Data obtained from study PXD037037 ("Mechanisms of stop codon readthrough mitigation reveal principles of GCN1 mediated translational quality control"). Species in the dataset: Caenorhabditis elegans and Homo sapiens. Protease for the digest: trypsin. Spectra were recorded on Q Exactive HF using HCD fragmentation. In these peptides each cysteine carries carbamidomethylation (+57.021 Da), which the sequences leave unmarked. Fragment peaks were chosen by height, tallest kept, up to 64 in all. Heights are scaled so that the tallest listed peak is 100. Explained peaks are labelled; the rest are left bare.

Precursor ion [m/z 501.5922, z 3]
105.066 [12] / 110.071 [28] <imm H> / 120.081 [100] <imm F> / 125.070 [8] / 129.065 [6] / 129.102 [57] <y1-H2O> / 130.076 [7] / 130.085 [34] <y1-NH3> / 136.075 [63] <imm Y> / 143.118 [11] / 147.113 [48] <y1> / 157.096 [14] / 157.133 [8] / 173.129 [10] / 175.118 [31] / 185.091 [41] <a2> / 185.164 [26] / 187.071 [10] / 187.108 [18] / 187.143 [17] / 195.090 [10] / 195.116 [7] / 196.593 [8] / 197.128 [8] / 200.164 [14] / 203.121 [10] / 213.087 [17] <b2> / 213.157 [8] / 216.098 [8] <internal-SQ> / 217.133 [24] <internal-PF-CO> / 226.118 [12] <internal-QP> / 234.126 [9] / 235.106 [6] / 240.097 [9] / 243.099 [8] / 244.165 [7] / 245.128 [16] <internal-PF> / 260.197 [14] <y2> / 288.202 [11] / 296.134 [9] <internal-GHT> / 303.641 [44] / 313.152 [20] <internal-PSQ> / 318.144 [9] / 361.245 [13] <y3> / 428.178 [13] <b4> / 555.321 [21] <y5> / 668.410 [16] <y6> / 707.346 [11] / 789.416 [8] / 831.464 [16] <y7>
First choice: DPSQPFYLGHTIK
ID confidence: 99%
Formula: C70H103N17O20
Calculated mass: 1501.7565 Da
Error: -1.2 ppm
Bond coverage: 8 of 12
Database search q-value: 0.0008
From protein: C1GALT1-specific chaperone 1 (C1GALT1C1, Q96EU7)
Protein positions: 162-174
Order taken from the database: D1-P2, S3-Q4, P5-F6, G9-H10